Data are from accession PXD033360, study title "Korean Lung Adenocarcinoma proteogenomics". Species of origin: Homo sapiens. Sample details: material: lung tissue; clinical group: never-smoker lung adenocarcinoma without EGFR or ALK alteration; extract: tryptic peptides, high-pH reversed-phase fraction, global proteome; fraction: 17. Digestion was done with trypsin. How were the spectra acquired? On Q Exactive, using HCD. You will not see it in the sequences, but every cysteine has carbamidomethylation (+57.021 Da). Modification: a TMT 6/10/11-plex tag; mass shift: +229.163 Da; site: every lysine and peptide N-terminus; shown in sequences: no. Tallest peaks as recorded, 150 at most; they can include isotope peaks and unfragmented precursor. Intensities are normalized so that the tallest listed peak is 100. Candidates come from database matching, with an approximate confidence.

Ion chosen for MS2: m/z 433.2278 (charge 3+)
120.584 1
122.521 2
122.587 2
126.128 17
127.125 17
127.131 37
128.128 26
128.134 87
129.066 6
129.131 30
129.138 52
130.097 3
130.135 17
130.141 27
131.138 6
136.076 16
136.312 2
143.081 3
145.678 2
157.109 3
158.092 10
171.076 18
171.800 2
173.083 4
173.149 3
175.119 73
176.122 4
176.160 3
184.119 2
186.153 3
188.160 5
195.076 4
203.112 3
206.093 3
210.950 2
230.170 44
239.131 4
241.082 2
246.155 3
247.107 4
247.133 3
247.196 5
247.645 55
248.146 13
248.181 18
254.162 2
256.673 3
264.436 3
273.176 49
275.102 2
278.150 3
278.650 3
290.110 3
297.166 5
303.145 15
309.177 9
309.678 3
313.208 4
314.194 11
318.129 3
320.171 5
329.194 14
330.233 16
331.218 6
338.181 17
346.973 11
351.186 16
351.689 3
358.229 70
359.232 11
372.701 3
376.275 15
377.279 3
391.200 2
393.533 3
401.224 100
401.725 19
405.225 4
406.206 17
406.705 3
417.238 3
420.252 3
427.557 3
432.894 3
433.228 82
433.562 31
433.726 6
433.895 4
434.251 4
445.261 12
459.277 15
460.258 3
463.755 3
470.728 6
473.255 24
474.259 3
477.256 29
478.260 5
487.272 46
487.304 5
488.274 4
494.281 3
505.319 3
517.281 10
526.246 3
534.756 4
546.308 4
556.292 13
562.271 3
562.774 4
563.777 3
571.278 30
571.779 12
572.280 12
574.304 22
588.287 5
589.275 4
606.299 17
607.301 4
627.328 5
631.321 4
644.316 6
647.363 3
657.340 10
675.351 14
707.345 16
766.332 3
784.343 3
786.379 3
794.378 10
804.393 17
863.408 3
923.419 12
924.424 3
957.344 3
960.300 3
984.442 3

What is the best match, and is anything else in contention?
QESTEYRR (very high)

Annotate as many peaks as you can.
126.128: tag reporter, 127.125: tag reporter, 127.131: tag reporter, 128.128: tag reporter, 128.134: tag reporter, 129.131: tag reporter, 129.138: tag reporter, 130.135: tag reporter, 130.141: tag reporter, 131.138: tag reporter, 136.076: immonium Y, 157.109: y1-18, 158.092: y1-17, 175.119: y1, 176.122: y1 isotope, 230.170: intact tag, 239.131: y3-17^2+, 247.645: y3^2+, 248.146: y3^2+ isotope, 313.208: y2-18, 314.194: y2-17, 318.129: int(EST), 320.171: int(YR), 330.233: a1, 331.218: y2, 358.229: b1, 359.232: b1 isotope, 406.206: y6^2+, 406.705: y6^2+ isotope, 433.228: parent^3+, 433.562: parent^3+ isotope, 433.895: parent^3+ 2nd isotope, 459.277: a2, 470.728: y7^2+, 477.256: y3-17, 478.260: y3-17 isotope, 487.272: b2, 488.274: b2 isotope, 494.281: y3, 546.308: a3, 556.292: b3-18, 574.304: b3, 606.299: y4-17, 607.301: y4-17 isotope, 657.340: b4-18, 675.351: b4, 707.345: y5-17, 786.379: b5-18, 794.378: y6-17, 804.393: b5, 923.419: y7-17, 924.424: y7-17 isotope

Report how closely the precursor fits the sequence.
Taking 433.2281 as the calculated m/z, the error equals -0.7 ppm.

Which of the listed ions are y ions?
y1, y2, y3, y6 and y7.